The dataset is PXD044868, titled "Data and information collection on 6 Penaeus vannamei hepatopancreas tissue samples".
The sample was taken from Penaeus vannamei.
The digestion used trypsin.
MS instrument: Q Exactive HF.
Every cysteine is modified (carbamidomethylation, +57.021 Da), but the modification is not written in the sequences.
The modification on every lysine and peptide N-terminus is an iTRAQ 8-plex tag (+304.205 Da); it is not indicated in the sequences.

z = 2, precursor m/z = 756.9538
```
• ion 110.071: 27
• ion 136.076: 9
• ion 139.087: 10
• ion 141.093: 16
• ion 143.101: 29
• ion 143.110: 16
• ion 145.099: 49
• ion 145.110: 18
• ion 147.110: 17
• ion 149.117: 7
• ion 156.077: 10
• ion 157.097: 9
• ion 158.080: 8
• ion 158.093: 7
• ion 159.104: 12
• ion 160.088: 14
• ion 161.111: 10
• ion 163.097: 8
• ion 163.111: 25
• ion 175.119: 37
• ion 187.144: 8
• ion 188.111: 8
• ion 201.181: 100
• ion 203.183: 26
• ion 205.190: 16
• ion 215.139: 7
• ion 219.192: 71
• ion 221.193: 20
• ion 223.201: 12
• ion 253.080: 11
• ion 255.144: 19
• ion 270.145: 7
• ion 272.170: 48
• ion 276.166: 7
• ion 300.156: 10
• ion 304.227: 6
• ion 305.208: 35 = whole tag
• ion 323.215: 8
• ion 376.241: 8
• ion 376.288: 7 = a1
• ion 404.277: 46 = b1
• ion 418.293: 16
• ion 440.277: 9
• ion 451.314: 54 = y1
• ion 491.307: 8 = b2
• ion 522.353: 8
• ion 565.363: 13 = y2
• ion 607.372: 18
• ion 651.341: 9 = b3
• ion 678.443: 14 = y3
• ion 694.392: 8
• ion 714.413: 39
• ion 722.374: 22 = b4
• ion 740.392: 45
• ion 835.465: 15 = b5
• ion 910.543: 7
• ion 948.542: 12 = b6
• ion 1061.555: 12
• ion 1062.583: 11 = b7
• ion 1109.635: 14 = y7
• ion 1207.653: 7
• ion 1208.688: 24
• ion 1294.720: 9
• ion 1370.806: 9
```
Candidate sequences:
* VSCAILNK (secure, 99%)
Elemental formula: C52[13C]14H117N17[15N]2O18S | Calculated monoisotopic mass: 1511.8955 Da | Precursor mass error: -1.6 ppm | Protein: Putative receptor-type tyrosine-protein phosphatase S-like (C7M84_012136, A0A423SZL7) | Residues: 413-420 | Taxon: Penaeus vannamei | Neutral mass: 1511.893 Da